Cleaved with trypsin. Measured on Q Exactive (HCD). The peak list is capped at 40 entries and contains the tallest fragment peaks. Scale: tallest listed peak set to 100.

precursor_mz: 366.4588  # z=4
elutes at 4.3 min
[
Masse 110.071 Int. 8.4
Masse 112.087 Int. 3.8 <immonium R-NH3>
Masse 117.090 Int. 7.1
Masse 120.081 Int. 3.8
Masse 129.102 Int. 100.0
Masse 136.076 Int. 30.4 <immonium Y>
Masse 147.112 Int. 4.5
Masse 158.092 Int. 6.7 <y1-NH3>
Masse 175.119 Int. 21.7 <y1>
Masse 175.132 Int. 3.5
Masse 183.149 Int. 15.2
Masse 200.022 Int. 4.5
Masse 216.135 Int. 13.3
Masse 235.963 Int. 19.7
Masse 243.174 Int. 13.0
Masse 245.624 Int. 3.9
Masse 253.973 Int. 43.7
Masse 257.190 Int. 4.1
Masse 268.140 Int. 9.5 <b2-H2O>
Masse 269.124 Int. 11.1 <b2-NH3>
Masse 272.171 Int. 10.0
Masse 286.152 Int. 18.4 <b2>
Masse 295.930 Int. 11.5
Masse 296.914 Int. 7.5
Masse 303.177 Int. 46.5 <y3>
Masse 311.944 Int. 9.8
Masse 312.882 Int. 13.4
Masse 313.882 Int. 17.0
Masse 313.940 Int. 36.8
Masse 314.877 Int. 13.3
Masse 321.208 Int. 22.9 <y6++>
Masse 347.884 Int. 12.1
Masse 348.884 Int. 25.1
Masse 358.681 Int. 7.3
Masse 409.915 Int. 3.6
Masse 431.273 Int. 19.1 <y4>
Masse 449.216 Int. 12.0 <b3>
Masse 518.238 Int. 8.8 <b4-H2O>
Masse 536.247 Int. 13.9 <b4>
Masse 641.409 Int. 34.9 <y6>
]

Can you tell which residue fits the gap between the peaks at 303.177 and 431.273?
The distance between the peaks is 128.096, which fits the residue mass of lysine (K), 128.095.

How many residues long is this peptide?
13 residues long.

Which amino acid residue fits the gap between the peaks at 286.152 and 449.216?
The gap equals 163.064 and corresponds to tyrosine (Y), which has a residue mass of 163.063.

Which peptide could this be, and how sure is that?
ERYSASKPLKGAR
Posterior probability: 99%

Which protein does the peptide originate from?
Adenosylhomocysteinase (AHCY, P23526), residues 37 to 49.

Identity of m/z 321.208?
At m/z 321.208 the ion is y6++, which denotes the last 6 residues (PLKGAR), charge 2+.